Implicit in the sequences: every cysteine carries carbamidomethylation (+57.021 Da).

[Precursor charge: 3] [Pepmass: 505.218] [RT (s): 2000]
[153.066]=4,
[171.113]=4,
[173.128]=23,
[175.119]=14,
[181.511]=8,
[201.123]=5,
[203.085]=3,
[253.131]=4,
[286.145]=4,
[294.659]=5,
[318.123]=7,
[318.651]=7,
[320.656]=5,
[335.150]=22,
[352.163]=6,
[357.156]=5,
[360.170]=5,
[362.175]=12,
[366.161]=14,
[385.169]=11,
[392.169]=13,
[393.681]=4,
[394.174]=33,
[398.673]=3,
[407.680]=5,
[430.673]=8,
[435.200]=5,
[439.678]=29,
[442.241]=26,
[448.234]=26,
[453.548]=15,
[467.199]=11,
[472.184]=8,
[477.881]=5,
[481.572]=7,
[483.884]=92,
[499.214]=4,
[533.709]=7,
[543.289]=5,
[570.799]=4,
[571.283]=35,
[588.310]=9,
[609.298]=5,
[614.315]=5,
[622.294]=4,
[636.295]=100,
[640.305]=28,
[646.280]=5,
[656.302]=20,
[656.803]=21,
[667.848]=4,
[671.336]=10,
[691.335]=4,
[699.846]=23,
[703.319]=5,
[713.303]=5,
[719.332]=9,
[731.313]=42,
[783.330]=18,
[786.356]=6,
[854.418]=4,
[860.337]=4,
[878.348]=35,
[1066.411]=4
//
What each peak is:
175.119 y1 +R
335.150 y2 +C
448.234 y3 +L
253.131 y4++ +G
636.295 y5 +M
318.651 y5++
783.330 y6 +M(ox)
392.169 y6++
472.184 y7++ +C
442.241 b4
571.283 b5 +E
286.145 b5++
731.313 b6 +C
366.161 b6++
878.348 b7 +M(ox)
439.678 b7++
1066.411 b9 +MG
533.709 b9++
318.123 y2-NH3
719.332 y6-CH4SO
360.170 y6-CH4SO++
713.303 b6-H2O
357.156 b6-H2O++
860.337 b7-H2O
430.673 b7-H2O++
543.289 a5
703.319 a6
483.884 parent-CH4SO+++
499.214 parent-H2O+++
171.113 internal GL
Top hit: GRLDECM(ox)MGLCR [0.99]
Elemental formula: C57H100N20O20S4
Calculated monoisotopic mass: 1512.6306 Da
Share of listed intensity explained: 64%
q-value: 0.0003
Protein's organism: Chlamydomonas reinhardtii

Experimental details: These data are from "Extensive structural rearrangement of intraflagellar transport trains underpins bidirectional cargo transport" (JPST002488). Biological source: Chlamydomonas reinhardtii. Recorded for this sample: strain: CC-4422 (dhc1b-3, mt+); genotype: dhc1b-3 temperature-sensitive dynein-2 heavy chain mutant; material: cilia; treatment: 34 °C for 10 hours, in situ DSSO cross-linking; medium: Tris-acetate-phosphate (TAP); extract: DSSO cross-linked peptides, size exclusion chromatography fraction; fraction: SEC B12. Proteins were subjected to digestion with trypsin. Analysis was carried out on Orbitrap Eclipse.